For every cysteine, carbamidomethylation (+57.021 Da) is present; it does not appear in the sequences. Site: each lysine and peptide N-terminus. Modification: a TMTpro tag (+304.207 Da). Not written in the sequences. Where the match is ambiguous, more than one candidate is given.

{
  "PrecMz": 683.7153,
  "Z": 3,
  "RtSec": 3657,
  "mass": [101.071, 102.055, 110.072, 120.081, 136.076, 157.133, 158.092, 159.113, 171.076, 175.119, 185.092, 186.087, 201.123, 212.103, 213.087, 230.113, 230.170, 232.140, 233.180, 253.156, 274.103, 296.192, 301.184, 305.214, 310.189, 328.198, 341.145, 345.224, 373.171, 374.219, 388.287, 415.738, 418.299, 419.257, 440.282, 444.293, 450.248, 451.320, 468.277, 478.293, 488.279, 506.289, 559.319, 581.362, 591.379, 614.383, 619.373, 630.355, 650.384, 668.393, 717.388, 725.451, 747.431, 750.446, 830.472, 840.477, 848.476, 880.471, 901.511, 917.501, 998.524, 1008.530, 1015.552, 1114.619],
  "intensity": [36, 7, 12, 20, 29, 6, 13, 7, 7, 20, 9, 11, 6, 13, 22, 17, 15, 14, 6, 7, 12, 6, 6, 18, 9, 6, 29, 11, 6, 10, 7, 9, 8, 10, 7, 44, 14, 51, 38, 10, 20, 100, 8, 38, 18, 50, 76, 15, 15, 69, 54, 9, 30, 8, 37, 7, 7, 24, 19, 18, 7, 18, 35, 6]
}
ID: GGSIQTSVNALSADVLGR
Certainty: 99%
PTMs: only the fixed ones
Theoretical neutral mass: 2048.1187 Da
Mass error: +2.6 ppm
Matched intensity: 55%
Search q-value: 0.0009
Source protein: T-complex protein 1 subunit eta (CCT7, Q99832)
Protein's organism: Homo sapiens
Measured neutral mass: 2048.124 Da
Order taken from the database: G1-G2
Fragment matches:
- 175.119: y1
- 232.140: y2
- 345.224: y3
- 444.293: y4
- 559.319: y5
- 630.355: y6
- 717.388: y7
- 830.472: y8
- 415.738: y8²⁺
- 901.511: y9
- 1015.552: y10
- 1114.619: y11
- 419.257: b2
- 506.289: b3
- 619.373: b4
- 747.431: b5
- 848.476: b6
- 158.092: y1-NH3
- 328.198: y3-NH3
- 998.524: y10-NH3
- 488.279: b3-H2O
- 917.501: b7-H2O
- 478.293: a3
- 591.379: a4
- 186.087: internal-NA
- 201.123: internal-SI
- 212.103: internal-QT-H2O
- 230.113: internal-QT
- 274.103: internal-SAD
- 373.171: internal-SADV
- 101.071: immonium Q
- 305.214: tag ion

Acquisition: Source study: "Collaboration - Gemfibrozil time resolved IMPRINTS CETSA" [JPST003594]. Biological source: Homo sapiens. Recorded for this sample: strain: PC3; fraction: 12. For digestion, trypsin was used. Mass spectrometer: Q Exactive. Fragmentation method: HCD.